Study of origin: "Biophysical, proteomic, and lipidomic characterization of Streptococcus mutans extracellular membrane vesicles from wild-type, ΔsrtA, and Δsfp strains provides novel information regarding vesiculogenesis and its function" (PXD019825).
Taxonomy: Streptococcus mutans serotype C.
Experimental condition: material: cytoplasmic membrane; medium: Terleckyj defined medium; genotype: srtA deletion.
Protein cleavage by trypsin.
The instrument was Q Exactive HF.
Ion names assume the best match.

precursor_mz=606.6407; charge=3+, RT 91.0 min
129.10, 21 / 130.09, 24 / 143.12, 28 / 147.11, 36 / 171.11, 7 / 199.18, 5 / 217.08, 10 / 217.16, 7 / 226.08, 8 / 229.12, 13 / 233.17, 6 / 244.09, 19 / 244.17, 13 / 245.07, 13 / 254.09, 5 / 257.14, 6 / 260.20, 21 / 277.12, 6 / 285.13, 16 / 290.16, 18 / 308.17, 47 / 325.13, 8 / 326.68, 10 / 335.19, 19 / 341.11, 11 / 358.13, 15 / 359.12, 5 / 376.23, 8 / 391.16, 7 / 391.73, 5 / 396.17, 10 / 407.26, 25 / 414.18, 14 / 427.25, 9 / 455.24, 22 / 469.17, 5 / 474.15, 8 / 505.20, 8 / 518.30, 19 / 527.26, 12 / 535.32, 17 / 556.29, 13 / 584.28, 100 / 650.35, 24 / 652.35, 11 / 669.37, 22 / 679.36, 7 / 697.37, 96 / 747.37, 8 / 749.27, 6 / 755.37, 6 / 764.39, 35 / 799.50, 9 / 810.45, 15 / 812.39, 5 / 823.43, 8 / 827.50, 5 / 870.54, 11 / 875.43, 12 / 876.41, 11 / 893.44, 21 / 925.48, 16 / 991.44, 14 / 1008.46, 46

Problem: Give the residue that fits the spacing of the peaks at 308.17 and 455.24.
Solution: A difference of 147.07 is observed; it matches phenylalanine (F), residue mass 147.07.

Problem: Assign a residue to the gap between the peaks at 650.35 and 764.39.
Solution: The gap amounts to 114.04; the matching residue is asparagine (N) at residue mass 114.04.

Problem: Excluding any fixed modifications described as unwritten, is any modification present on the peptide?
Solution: No, none.

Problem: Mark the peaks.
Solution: 147.11 y_1, 260.20 y_2, 407.26 y_3, 535.32 y_4, 650.35 y_5, 764.39 y_6, 893.44 y_7, 1008.46 y_8, 171.11 b_2, 308.17 b_3, 455.24 b_4, 584.28 b_5, 697.37 b_6, 810.45 b_7, 925.48 b_8, 129.10 y_1-H2O, 130.09 y_1-NH3, 518.30 y_4-NH3, 747.37 y_6-NH3, 875.43 y_7-H2O, 876.41 y_7-NH3, 991.44 y_8-NH3, 290.16 b_3-H2O, 679.36 b_6-H2O, 143.12 a_2, 427.25 a_4, 556.29 a_5, 669.37 a_6, 217.08 DE-CO internal, 226.08 EN-H2O internal, 229.12 LD internal, 244.09 EN internal, 245.07 DE internal, 257.14 HF-CO internal, 277.12 FE internal, 285.13 HF internal, 341.11 DEN-H2O internal, 358.13 NDQ internal, 359.12 DEN internal, 391.16 DQF internal, 396.17 HFE-H2O internal, 414.18 HFE internal, 474.15 DEND internal, 505.20 NDQF internal, 527.26 IHFE internal

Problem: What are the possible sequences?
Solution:
1. GIHFEILDENDQFLK - high

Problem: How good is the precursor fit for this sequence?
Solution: The theoretical value, m/z 606.6405, yields a relative error of +0.4 ppm.

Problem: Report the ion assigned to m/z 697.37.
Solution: At m/z 697.37 the ion is b_6, which denotes the first 6 residues (GIHFEI), charge 1+.